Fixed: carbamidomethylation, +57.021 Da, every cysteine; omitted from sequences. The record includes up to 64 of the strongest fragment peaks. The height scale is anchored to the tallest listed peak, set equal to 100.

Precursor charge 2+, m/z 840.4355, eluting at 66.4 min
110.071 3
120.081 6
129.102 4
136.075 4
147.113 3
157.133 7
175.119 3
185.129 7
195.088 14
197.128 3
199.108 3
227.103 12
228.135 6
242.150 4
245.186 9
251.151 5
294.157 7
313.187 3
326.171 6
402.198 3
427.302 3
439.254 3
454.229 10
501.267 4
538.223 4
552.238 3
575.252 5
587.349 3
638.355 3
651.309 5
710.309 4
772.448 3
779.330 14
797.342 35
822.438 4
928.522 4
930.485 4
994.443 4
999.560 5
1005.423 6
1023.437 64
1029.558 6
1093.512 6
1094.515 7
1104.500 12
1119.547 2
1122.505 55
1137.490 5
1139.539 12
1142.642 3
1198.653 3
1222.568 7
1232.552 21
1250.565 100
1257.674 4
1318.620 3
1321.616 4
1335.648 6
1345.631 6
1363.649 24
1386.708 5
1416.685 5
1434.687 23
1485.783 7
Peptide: GHVEDIVDEVVQNVK (confident)
Modifications: none | Precursor error: +2.3 ppm | Explained intensity: 19% | Backbone bonds with an ion: 10 of 14 | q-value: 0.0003
Interpreted peaks:
* 147.113 = y(1)
* 587.349 = y(5)
* 930.485 = y(8)
* 1029.558 = y(9)
* 1142.642 = y(10)
* 1257.674 = y(11)
* 1386.708 = y(12)
* 1485.783 = y(13)
* 195.088 = b(2)
* 294.157 = b(3)
* 538.223 = b(5)
* 651.309 = b(6)
* 994.443 = b(9)
* 1093.512 = b(10)
* 1434.687 = b(13)
* 129.102 = y(1)-H2O
* 1416.685 = b(13)-H2O
* 110.071 = Imm-H
* 1094.515 = b(10) 13C

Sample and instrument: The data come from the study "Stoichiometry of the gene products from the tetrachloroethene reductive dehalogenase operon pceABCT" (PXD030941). The sample was digested using trypsin. Mass spectrometer used: Orbitrap Exploris 480.